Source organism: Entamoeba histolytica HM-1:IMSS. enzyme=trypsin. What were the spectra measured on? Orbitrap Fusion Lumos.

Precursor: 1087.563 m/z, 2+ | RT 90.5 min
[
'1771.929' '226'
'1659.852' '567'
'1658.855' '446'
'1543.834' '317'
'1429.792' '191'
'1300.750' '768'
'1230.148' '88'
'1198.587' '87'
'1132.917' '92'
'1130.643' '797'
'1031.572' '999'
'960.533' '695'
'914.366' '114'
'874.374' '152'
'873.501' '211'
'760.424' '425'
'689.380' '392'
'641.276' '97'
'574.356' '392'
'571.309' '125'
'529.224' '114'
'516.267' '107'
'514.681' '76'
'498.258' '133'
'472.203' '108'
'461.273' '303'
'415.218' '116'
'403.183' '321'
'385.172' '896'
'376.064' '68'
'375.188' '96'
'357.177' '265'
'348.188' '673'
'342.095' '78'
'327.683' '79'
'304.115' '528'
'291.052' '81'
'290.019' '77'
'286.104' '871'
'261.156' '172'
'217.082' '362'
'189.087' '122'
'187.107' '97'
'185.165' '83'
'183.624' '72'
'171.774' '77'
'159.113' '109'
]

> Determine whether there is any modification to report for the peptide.
No modification to report.

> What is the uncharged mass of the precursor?
Evaluating 2 × (m/z − 1.00728) gives 2173.111 Da.

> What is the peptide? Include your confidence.
#1 SESVIDNEGLVASLADLLSNK, probability 99%

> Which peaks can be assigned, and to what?
mz,ion
159.113,internal SV-CO
187.107,internal SV
189.087,a(2)
217.082,b(2)
261.156,y(2)
286.104,b(3)-H2O
304.115,b(3)
348.188,y(3)
375.188,a(4)
385.172,b(4)-H2O
403.183,b(4)
415.218,internal SVID
461.273,y(4)
472.203,internal IDNE
498.258,b(5)-H2O
516.267,b(5)
574.356,y(5)
689.380,y(6)
760.424,y(7)
873.501,y(8)
874.374,b(8)
914.366,b(9)-NH3
960.533,y(9)
1031.572,y(10)
1130.643,y(11)
1300.750,y(13)
1429.792,y(14)
1543.834,y(15)
1658.855,y(16)
1659.852,y(16) M+1

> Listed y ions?
y2, y3, y4, y5, y6, y7, y8, y9, y10, y11, y13, y14, y15 and y16.